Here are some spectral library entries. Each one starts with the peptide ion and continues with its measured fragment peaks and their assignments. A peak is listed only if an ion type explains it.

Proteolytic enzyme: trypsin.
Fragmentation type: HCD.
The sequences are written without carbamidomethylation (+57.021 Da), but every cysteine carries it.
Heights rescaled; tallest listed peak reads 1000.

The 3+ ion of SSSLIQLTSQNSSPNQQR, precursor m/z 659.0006
101.0713 : 176 Q immonium
175.1191 : 528 y1
244.0923 : 275 b3-18
321.6695 : 94 y5^2+
357.1764 : 268 b4-18
375.1855 : 130 b4
545.2812 : 96 y4
616.3241 : 89 b6
642.3312 : 1000 y5
729.3609 : 493 y6
816.3972 : 290 y7
913.4161 : 86 y8-17
930.4390 : 337 y8
1145.5295 : 80 y10
Chance of being right: 99%

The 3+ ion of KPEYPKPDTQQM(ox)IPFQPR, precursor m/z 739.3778
101.0714 : 41 Q immonium
120.0811 : 85 F immonium
136.0760 : 118 Y immonium
175.1195 : 86 y1
185.0919 : 23 internal PD-28
199.1078 : 53 internal PE-28
209.1284 : 43 b2-17
213.0871 : 68 internal PD
217.0819 : 21 internal DT
226.1552 : 324 b2
227.1028 : 127 internal PE
230.1138 : 53 internal TQ
255.1454 : 62 y2-17
272.1718 : 159 y2
314.1343 : 23 internal PDT
322.6795 : 46 y5^2+
337.1872 : 86 b3-18
355.1981 : 23 b3
373.1865 : 54 internal PFQ
389.2188 : 58 internal YPK
390.1656 : 83 internal PEY
400.2311 : 21 y3
518.2603 : 153 b4
547.2991 : 69 y4
615.3149 : 44 b5
644.3516 : 1000 y5
656.8306 : 22 b11^2+
730.3467 : 43 b12^2+
743.4104 : 24 b6
757.4347 : 193 y6
840.4717 : 108 y7-64
904.4696 : 100 y7
968.5316 : 67 y8-64
1012.5188 : 59 y17-64^2+
1032.5283 : 61 y8
1033.5347 : 67 y8 isotope
1044.5076 : 23 y17^2+
1184.5896 : 50 b10
1409.7236 : 74 y12-64
1473.7158 : 63 y12
Chance of being right: 99%

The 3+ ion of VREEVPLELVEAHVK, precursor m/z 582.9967
102.0555 : 70 E immonium
110.0718 : 150 H immonium
129.1025 : 36 y1-18
130.0866 : 25 y1-17
147.1130 : 46 y1
183.1496 : 129 internal PL-28
197.1284 : 29 internal VP
201.1233 : 25 internal EV-28
209.1037 : 96 internal AH
209.1399 : 64 internal HV-28
211.1445 : 86 internal PL
215.1393 : 55 internal LE-28
229.1184 : 24 internal EV
237.1349 : 129 internal HV
239.1505 : 38 b2-17
243.1343 : 68 internal LE
246.1817 : 49 y2
308.1723 : 90 internal AHV
320.1359 : 54 internal EAH-18
338.1462 : 206 internal EAH
340.1871 : 109 internal PLE
341.6978 : 67 y6^2+
355.6959 : 125 b6^2+
383.2406 : 152 y3
398.2407 : 14 y7^2+
437.2147 : 203 internal VEAH
454.2785 : 178 y4
476.7596 : 38 b8^2+
486.2668 : 93 a4
497.2364 : 34 b4-17
514.2627 : 491 b4
565.3100 : 68 y5-18
585.3356 : 142 a5
596.3049 : 14 b5-17
613.3310 : 1000 b5
682.3889 : 289 y6
795.4730 : 347 y7
823.4680 : 264 b7
906.5036 : 64 y8-18
924.5158 : 317 y8
952.5102 : 509 b8
1037.5985 : 59 y9
1065.5964 : 84 b9
Chance of being right: 99%

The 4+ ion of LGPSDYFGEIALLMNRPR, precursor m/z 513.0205
102.0556 : 38 E immonium
120.0812 : 1000 F immonium
136.0760 : 294 Y immonium
157.1338 : 136 internal IA-28
159.0765 : 41 internal GE-28
175.1194 : 69 y1
185.1285 : 128 internal IA
187.0714 : 114 internal GE
272.1716 : 100 y2
298.2127 : 97 internal IAL
300.1193 : 188 internal PSD
300.1558 : 99 internal GEI
337.1835 : 36 y5^2+
357.1402 : 181 internal GPSD
371.1931 : 35 internal GEIA
393.7237 : 188 y6^2+
450.2665 : 375 y7^2+
452.2141 : 104 b5-18
470.2256 : 43 b5
485.7850 : 847 y8^2+
525.2894 : 117 y4-17
542.3267 : 612 y9^2+
597.8449 : 89 y10-18^2+
605.2927 : 31 a6
606.8479 : 139 y10^2+
615.2777 : 32 b6-18
626.3540 : 66 y11-18^2+
633.2878 : 132 b6
635.3590 : 875 y11^2+
656.3322 : 190 y5-17
673.3563 : 108 y5
708.8941 : 170 y12^2+
769.4130 : 210 y6-17
786.4374 : 95 y6
882.4952 : 96 y7-17
891.4550 : 42 y15^2+
953.5319 : 79 y8-17
966.4216 : 40 b9
Chance of being right: 99%

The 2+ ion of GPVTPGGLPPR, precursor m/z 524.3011
127.0868 : 197 a2
155.0816 : 303 b2
169.1337 : 115 internal PV-28
171.1128 : 18 internal GL
173.1285 : 18 internal VT-28
175.1192 : 73 y1
183.1131 : 48 internal VT-18
197.1287 : 42 internal PV
201.1235 : 91 internal VT
212.1031 : 22 internal PGG
226.1552 : 71 a3
236.1394 : 80 b3-18
254.1502 : 112 b3
256.1298 : 37 internal TPG
298.1767 : 25 internal PVT
325.1869 : 19 internal PGGL
327.2030 : 74 a4
337.1869 : 77 b4-18
347.2057 : 74 y7^2+
352.1979 : 101 y3-17
355.1978 : 109 b4
369.2249 : 135 y3
397.7299 : 20 y8^2+
539.3306 : 38 y5
596.3514 : 121 y6
676.3815 : 23 y7-17
693.4042 : 1000 y7
794.4525 : 192 y8
893.5193 : 62 y9
Chance of being right: 99%